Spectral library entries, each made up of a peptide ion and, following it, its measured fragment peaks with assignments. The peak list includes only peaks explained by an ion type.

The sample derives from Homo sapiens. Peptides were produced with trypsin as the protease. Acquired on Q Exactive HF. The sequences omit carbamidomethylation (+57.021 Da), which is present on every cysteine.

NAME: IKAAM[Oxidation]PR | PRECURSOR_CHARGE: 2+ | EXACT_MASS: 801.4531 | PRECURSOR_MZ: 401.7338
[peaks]
175.119: 11 "y1"
242.187: 8 "b2"
255.145: 11 "y2-NH3"
272.171: 8 "y2"
313.193: 6 "y6-CH4SO^2+"
336.679: 15 "y6-NH3^2+"
345.191: 30 "y6^2+"
426.246: 9 "y4-CH4SO"
490.245: 18 "y4"
497.284: 100 "y5-CH4SO"
561.282: 78 "y5"
625.379: 18 "y6-CH4SO"
689.379: 11 "y6"
$$$$
Estimated confidence: firm, 99%

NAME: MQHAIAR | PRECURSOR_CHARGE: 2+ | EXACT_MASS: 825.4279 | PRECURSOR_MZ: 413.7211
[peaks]
104.053: 61 "immonium M"
110.072: 76 "immonium H"
112.087: 6 "immonium R-NH3"
158.092: 9 "y1-NH3"
175.119: 47 "y1"
181.108: 8 "HA-CO internal"
209.104: 29 "HA internal"
229.129: 9 "y2-NH3"
243.079: 13 "b2-NH3"
246.156: 14 "y2"
260.106: 8 "b2"
284.172: 69 "y5^2+"
322.188: 9 "HAI internal"
339.690: 22 "y6-NH3^2+"
359.239: 27 "y3"
393.223: 6 "HAIA internal"
397.165: 10 "b3"
430.277: 85 "y4"
550.307: 7 "y5-NH3"
567.337: 100 "y5"
678.366: 9 "y6-NH3"
695.398: 15 "y6"
$$$$
Estimated confidence: firm, 99%

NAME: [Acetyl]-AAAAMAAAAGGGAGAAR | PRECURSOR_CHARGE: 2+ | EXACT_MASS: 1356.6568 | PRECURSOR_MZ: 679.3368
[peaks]
175.120: 28 "y1"
185.092: 35 "b2"
256.129: 69 "b3"
327.166: 100 "b4"
458.207: 51 "b5"
529.242: 48 "b6"
559.298: 14 "y7"
600.276: 32 "b7"
616.318: 77 "y8"
687.348: 49 "y9"
758.385: 50 "y10"
829.423: 47 "y11"
900.455: 39 "y12"
1031.498: 17 "y13"
$$$$
Estimated confidence: firm, 99%

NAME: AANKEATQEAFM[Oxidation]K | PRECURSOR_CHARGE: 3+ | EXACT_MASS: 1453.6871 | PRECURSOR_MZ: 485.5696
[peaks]
101.072: 19 "immonium Q"
102.055: 8 "immonium E"
115.087: 69 "a2"
120.082: 25 "immonium F"
129.102: 100 "y1-H2O"
130.087: 12 "y1-NH3"
143.082: 42 "b2"
147.113: 18 "y1"
184.107: 5 "b4-H2O^2+"
230.150: 20 "y2-CH4SO"
243.145: 13 "NK internal"
257.126: 5 "b3"
294.148: 24 "y2"
372.187: 6 "NKE internal"
377.220: 15 "y3-CH4SO"
441.219: 27 "y3"
443.225: 9 "ANKE internal"
448.254: 22 "y4-CH4SO"
496.256: 5 "b5-H2O"
512.256: 25 "y4"
514.264: 9 "b5"
577.298: 22 "y5-CH4SO"
585.298: 13 "b6"
641.296: 16 "y5"
752.333: 7 "y6-NH3"
$$$$
Estimated confidence: firm, 99%